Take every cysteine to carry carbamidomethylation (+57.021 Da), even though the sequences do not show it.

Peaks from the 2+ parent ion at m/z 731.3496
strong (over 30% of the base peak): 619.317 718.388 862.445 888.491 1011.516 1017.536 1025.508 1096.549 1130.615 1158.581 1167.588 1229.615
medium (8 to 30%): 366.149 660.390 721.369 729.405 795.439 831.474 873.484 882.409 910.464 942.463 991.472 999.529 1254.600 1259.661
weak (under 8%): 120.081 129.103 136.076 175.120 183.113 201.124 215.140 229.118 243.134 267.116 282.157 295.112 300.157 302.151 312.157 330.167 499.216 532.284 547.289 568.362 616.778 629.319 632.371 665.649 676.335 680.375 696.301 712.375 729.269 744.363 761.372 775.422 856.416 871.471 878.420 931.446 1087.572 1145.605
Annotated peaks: 175.12: y1 +R | 660.39: y5 | 775.42: y6 +D | 862.45: y7 +S | 1025.51: y8 +Y | 1096.55: y9 +A | 1167.59: y10 +A | 295.11: b2 +M[Oxidation]F | 366.15: b3 +A | 302.15: b3-CH4SO | 267.12: a2 | 120.08: imm. F | 136.08: imm. Y
Proposed peptide: M[Oxidation]FAAYSDCIVLR - confident
Modified residues: oxidation on M1; Formula: C64H100N16O19S2; Mass error: +3.7 ppm; Matched intensity: 25%; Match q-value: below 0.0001; Neutral mass: 1460.685 Da; Order taken from the database: M1-F2, C8-L11

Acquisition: Species in the dataset: Homo sapiens and Toxoplasma gondii RH. Protease for the digest: trypsin. Measurements were performed with Q Exactive HF as the instrument.